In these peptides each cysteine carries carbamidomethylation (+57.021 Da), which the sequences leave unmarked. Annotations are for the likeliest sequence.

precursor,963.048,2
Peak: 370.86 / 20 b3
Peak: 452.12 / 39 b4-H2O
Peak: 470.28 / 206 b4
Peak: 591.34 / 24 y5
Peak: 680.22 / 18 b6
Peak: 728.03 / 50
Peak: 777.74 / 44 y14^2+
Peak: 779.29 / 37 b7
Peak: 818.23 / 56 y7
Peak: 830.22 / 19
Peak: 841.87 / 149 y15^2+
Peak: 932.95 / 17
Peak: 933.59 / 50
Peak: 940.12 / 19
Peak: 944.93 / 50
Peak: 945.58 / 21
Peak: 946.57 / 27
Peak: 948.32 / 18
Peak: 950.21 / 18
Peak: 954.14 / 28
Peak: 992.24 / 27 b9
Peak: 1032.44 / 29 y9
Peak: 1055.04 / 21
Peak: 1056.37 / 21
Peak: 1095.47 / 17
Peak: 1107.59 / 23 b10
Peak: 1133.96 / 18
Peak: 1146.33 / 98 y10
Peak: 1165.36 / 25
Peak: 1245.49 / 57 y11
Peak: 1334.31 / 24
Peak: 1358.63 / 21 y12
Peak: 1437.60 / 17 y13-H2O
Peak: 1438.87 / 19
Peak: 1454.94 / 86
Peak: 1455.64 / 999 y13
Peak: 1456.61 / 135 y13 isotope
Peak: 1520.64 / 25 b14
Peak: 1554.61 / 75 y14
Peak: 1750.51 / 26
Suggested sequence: IEKVPIVNVDNISVTER (confidence 0.99)
Formula: C84H145N23O28 | Calculated monoisotopic mass: 1924.0629 Da | Share of listed intensity explained: 79% | Protein match: Glycosyl transferase family 1 (C8U37_10243, A0A2T5IQ76) | Organism: Trichococcus patagoniensis | Observed mass: 1924.081 Da

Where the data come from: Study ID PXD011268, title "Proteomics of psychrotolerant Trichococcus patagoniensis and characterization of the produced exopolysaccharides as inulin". The sample comes from Trichococcus patagoniensis. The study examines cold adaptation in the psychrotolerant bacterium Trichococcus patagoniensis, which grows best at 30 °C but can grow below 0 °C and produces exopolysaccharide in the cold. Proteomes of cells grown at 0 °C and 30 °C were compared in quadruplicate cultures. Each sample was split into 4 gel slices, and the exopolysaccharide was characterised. The sample: strain: DSM 18806T; material: cells; treatment: growth at 0 °C; extract: French press lysate, in-gel tryptic digest; fraction: gel slice c. Protein cleavage by trypsin. Which instrument and fragmentation? LTQ Orbitrap and CID. Fragments were measured at unit resolution, so match them within 0.5 m/z.